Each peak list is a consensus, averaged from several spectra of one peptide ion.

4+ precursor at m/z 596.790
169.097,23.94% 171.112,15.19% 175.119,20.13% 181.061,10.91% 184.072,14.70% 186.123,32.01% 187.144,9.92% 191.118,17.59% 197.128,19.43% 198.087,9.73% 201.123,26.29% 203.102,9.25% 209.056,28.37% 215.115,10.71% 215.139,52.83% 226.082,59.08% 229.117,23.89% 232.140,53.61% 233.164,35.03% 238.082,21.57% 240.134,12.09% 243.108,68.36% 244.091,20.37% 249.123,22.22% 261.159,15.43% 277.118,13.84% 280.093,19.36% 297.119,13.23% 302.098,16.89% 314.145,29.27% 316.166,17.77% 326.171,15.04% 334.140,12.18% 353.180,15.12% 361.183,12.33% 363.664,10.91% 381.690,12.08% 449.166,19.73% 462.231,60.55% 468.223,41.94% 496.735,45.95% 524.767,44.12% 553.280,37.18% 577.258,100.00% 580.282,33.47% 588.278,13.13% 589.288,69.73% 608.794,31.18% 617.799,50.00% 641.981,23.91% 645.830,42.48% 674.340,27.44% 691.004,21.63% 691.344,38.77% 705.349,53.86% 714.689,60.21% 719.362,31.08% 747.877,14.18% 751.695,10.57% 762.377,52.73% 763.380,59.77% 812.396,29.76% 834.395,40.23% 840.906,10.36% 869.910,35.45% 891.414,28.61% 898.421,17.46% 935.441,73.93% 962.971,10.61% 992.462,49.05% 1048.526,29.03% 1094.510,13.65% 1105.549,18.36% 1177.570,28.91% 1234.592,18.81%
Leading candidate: NQAFK(cm)NGEFIEITEKDTEGR (99%)
Modified residues: carboxymethylation on K5; Chemical formula: C102H158N28O38; Monoisotopic mass: 2383.1292 Da; Matched intensity: 58%; Order taken from the database: N1-Q2, K5-N6, G7-E8
Annotation: 577.258 y5 | 935.441 y8 | 589.288 y10^2+ | 243.108 b2 | 462.231 y4 | 714.689 y18^3+ | 226.082 b2-NH3 | 705.349 y6 | 232.140 y2 | 215.139 int. IT | 524.767 y9^2+ | 645.830 y11^2+ | 468.223 y8^2+ | 834.395 y7 | 691.344 y17^3+ iso1 | 233.164 int. FI-CO | 580.282 y10-H2O^2+ | 719.362 y12^2+ | 812.396 y14^2+ | 314.145 b3 | 1048.526 y9 | 1177.570 y10 | 641.981 y16^3+ | 249.123 int. EF-CO | 691.004 y17^3+ | 175.119 y1 | 197.128 int. IT-H2O | 261.159 int. FI | 353.180 y6^2+ | 277.118 int. EF | 297.119 b3-NH3 | 361.183 y3 | 334.140 int. GEF | 215.115 a2 | 187.144 int. IT-CO

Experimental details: Taxon: Escherichia coli. Fragmented by HCD.